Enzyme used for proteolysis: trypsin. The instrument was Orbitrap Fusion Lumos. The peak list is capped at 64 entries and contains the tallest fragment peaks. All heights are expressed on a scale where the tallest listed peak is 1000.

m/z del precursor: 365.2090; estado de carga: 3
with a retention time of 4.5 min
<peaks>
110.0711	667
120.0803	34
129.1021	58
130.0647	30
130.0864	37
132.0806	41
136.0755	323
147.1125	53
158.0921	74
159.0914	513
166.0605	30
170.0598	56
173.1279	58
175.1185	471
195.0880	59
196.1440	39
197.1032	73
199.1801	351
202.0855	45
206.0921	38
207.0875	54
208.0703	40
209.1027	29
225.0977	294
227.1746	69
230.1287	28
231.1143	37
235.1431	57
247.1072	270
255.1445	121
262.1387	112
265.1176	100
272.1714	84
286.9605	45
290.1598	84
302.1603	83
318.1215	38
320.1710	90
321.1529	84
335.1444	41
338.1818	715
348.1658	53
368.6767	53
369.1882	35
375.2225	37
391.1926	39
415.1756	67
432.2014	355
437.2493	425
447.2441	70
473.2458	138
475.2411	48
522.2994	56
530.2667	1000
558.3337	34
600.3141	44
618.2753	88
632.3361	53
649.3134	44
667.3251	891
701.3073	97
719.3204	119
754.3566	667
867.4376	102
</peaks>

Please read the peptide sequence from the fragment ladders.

The precursor ion at m/z 365.2090 carries charge 3+, so its neutral mass is 1092.605 Da.

y series, reading in from the C-terminus, initial value water plus a proton (19.018):
y1 175.1185: +156.1007 = R
y2 272.1714: +97.0529 = P
y4 473.2458: +201.0744 = a mass that would fit N + S
y5 530.2667: +57.0209 = G
y6 667.3251: +137.0584 = H
y7 754.3566: +87.0315 = S
y8 867.4376: +113.0810 = L/I
Subtract the last y ion from the whole peptide (MH+): 226.17 = perhaps L/I + L/I

Sequence with mass gaps: [226.17 Da]LSHG[201.0744 Da]PR. L = Leu or Ile.

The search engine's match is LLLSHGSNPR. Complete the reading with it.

- LL: calculated 226.168, observed 226.17
- SN: calculated 201.075, observed 201.0744
The peptide's calculated mass is 1092.604 Da.

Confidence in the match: 0.99
What each peak is:
  110.07 imm. H
  158.09 y1-NH3
  175.12 y1
  195.09 HG internal
  197.10 SH-CO internal
  199.18 a2
  207.09 SH-H2O internal
  225.10 SH internal
  227.17 b2
  255.14 y2-NH3
  272.17 y2
  320.17 LSH-H2O internal
  338.18 LSH internal
  368.68 y7-H2O^2
  369.19 y3-NH3
  473.25 y4
  530.27 y5
  649.31 y6-H2O
  667.33 y6
  754.36 y7
  867.44 y8